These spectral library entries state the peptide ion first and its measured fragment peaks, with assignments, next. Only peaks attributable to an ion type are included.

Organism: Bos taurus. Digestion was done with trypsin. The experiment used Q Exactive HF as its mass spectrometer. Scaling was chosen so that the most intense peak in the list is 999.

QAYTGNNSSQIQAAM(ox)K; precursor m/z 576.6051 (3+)
129.102 377 y(1)-H2O
130.086 276 y(1)-NH3
136.076 999 Y immonium
147.113 585 y(1)
172.107 207 a(2)
182.092 152 b(2)-H2O
183.077 116 b(2)-NH3
200.103 273 b(2)
216.097 279 SQ internal
242.151 133 QI internal
273.120 116 TGN internal
294.147 314 y(2)
363.166 211 b(3)
365.184 395 y(3)
372.224 230 y(4)-CH4SO
436.225 602 y(4)
446.203 132 b(4)-H2O
447.188 275 b(4)-NH3
500.282 237 y(5)-CH4SO
503.226 164 b(5)-H2O
547.256 395 y(5)-NH3
564.278 631 y(5)
613.365 362 y(6)-CH4SO
617.271 214 b(6)-H2O
635.272 160 b(6)
677.365 639 y(6)
731.301 179 b(7)-H2O
732.295 172 b(7)-NH3
741.428 141 y(7)-CH4SO
788.399 193 y(7)-NH3
805.421 332 y(7)
818.333 135 b(8)-H2O
828.458 211 y(8)-CH4SO
892.450 404 y(8)
Match confidence: 0.99